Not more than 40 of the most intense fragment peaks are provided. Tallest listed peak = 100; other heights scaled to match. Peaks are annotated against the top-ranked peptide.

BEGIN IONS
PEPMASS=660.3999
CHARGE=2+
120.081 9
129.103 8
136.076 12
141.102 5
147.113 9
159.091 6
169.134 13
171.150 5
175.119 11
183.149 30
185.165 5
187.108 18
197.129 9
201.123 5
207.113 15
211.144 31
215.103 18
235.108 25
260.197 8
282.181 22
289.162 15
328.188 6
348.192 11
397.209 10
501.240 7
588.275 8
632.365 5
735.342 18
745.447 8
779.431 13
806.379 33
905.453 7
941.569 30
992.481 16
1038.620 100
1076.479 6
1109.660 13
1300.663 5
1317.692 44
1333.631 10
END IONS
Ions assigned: 147.113 -> y1 +K; 260.197 -> y2 +I; 632.365 -> y6; 745.447 -> y7 +L; 941.569 -> y9 +PV; 1038.620 -> y10 +P; 1109.660 -> y11 +A; 211.144 -> b2 +PL; 282.181 -> b3 +A; 129.103 -> y1-H2O; 183.149 -> a2; 169.134 -> int. PV-CO; 197.129 -> int. PV
Ranked matches:
#1 PLAPPVLTAAEIK (0.99)
Mass error: -0.6 ppm | Source protein: Translation initiation factor, putative (Tb05.26K5.1010, Q57ZT3) | Taxon: Trypanosoma brucei | Observed mass: 1318.785 Da

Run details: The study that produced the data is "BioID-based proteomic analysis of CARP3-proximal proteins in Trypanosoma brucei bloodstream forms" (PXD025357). Material from Trypanosoma brucei was analysed. Experimental condition: material: cells; time: bloodstream form. Digest: trypsin. The mass spectrometer used for acquisition was Q Exactive. Fragment peaks have been charge-reduced to 1+ wherever their charge could be determined.